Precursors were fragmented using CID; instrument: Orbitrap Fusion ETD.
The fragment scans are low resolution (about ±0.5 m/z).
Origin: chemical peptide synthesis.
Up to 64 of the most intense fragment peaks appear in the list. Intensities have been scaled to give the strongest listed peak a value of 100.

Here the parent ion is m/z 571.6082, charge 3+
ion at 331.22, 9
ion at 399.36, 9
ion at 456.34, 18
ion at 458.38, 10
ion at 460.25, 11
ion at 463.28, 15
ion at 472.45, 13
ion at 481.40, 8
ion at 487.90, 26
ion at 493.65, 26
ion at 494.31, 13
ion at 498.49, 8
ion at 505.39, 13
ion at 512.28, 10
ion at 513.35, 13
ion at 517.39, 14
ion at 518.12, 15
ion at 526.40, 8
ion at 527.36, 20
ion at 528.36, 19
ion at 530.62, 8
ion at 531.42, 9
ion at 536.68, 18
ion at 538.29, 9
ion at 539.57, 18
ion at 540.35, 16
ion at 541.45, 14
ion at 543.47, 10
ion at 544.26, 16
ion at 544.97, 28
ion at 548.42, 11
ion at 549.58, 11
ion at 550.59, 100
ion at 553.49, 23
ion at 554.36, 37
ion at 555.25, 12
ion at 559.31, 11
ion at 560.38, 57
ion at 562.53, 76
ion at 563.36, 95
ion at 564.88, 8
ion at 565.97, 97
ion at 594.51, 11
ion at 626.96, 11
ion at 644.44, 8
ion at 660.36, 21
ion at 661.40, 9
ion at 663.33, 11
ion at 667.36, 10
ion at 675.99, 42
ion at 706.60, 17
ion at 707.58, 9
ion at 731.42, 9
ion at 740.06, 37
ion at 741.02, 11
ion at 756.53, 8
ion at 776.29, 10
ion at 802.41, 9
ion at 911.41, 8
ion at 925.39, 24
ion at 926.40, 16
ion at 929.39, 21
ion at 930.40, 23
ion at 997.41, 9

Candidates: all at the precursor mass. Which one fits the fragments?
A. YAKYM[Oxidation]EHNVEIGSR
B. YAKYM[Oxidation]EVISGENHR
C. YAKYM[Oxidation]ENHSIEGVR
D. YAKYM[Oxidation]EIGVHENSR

The answer is YAKYM[Oxidation]ENHSIEGVR, option C. Matching b and y ions: 9 for A, 9 for B, 14 for C and 12 for D.

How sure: firm
Annotation: 331.22 -> y3; 399.36 -> y7++; 456.34 -> y8++; 460.25 -> y4; 526.40 -> b4; 527.36 -> b8++; 565.97 -> precursor-H2O+++; 594.51 -> y10++; 660.36 -> y6; 661.40 -> y6 13C; 675.99 -> y11++; 740.06 -> y12++; 802.41 -> b6; 911.41 -> y8